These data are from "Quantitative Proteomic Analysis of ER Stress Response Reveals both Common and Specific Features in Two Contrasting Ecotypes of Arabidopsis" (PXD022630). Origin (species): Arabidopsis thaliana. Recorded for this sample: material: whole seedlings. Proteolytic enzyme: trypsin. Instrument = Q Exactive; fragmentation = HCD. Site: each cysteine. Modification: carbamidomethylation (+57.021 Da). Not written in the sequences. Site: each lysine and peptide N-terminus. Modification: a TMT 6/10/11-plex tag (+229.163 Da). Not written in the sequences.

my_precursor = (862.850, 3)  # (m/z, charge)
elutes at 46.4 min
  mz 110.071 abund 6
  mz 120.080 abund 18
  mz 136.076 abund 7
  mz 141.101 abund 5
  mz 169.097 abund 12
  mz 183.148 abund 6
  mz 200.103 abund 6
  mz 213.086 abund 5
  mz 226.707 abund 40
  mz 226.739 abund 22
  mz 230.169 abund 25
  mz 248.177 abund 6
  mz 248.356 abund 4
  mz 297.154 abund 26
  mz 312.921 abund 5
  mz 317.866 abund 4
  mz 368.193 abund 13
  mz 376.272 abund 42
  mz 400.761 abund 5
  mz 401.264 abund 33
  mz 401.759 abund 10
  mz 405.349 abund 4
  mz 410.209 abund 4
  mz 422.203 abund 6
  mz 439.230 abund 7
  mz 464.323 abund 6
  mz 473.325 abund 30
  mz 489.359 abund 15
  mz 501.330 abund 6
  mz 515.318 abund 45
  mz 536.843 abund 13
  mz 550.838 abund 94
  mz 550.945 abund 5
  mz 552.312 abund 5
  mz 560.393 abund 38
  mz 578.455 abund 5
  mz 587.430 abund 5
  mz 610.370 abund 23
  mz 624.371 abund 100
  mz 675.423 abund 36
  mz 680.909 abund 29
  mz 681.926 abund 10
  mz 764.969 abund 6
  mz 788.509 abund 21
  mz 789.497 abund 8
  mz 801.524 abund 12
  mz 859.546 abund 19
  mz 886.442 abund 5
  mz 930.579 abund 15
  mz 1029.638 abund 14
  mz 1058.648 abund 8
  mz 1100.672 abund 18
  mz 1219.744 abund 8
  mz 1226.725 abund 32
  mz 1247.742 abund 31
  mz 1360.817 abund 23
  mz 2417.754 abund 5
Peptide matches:
* KVDVEAFLPAQAAIDAIK (prob. 0.99)
Calculated monoisotopic mass: 2585.5401 Da | Explained intensity: 76% | Backbone bonds with an ion: 14 of 17 | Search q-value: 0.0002 | Precursor neutral mass: 2585.528 Da | Stretches of unproven order: V2-D3, V4-E5, P9-A10
Annotated peaks: [(624.37, "b7++"), (550.84, "b6++"), (515.32, "b5++"), (376.27, "y1"), (560.39, "y3"), (675.42, "y4"), (401.26, "b3++"), (1226.73, "y10"), (1247.74, "b7"), (680.91, "b8++"), (297.15, "PAQ internal"), (230.17, "whole tag"), (1360.82, "b8"), (788.51, "y5"), (859.55, "y6"), (1100.67, "b6"), (120.08, "imm(F)"), (489.36, "y2"), (930.58, "y7"), (1029.64, "b5"), (368.19, "PAQA internal"), (169.10, "PA internal"), (801.52, "b3"), (401.76, "b3++ isotope"), (1058.65, "y8"), (1219.74, "a7"), (439.23, "PAQAA internal"), (764.97, "b10++"), (200.10, "AQ internal"), (552.31, "PAQAAI internal"), (587.43, "b1"), (141.10, "PA-CO internal")]